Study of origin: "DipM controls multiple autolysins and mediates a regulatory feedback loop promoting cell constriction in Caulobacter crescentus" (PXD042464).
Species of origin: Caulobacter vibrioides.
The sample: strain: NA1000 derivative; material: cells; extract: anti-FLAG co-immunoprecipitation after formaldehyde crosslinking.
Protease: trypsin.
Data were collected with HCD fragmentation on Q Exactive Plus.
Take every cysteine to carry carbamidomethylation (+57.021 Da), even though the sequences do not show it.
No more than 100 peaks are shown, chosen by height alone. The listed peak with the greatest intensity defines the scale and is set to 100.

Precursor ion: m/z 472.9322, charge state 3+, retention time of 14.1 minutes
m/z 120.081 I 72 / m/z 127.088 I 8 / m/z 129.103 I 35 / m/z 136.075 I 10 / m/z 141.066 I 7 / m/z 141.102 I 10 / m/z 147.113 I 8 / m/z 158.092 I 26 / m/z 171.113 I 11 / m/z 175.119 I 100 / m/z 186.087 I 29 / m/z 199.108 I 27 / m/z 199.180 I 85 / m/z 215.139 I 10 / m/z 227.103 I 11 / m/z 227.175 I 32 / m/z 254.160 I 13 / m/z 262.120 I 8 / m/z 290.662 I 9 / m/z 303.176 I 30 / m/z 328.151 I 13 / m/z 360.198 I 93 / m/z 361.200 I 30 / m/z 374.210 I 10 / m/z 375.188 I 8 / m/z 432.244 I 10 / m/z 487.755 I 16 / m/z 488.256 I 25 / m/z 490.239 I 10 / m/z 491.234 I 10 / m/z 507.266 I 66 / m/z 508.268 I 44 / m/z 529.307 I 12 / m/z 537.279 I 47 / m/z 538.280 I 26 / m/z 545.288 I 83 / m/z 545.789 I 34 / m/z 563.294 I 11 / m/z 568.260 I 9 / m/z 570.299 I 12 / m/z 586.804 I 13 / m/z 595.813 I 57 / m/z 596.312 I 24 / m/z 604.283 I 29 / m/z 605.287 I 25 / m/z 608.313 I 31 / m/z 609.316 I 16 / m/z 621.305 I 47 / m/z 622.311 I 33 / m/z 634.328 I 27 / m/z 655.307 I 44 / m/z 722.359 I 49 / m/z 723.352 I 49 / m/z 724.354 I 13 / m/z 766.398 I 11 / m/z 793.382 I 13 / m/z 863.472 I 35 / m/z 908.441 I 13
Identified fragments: 175.119 = y1; 563.294 = y4; 634.328 = y5; 863.472 = y7; 432.244 = y7^2; 545.288 = y9^2; 595.813 = y10^2; 227.175 = b2; 158.092 = y1-NH3; 487.755 = y8-H2O^2; 488.256 = y8-NH3^2; 586.804 = y10-H2O^2; 199.180 = a2; 328.151 = int(TPE); 545.789 = y9^2 M+1; 596.312 = y10^2 M+1
Putative IDs:
#1 IITPETKAEMKR, probability 99%
Elemental formula: C61H109N17O19S; Cleavages seen: 6 of 11; Protein match: Ketol-acid reductoisomerase (NADP(+)) (ilvC, B8GXW2); Stretches of unproven order: P4-E5, T6-K7, E9-K11
Probably mixed in: APRPDANANFGQR, charge 3, m/z 471.90; its peaks: 303.176 = y2; 360.198 = y3; 507.266 = y4; 537.279 = b5; 608.313 = b6; 722.359 = b7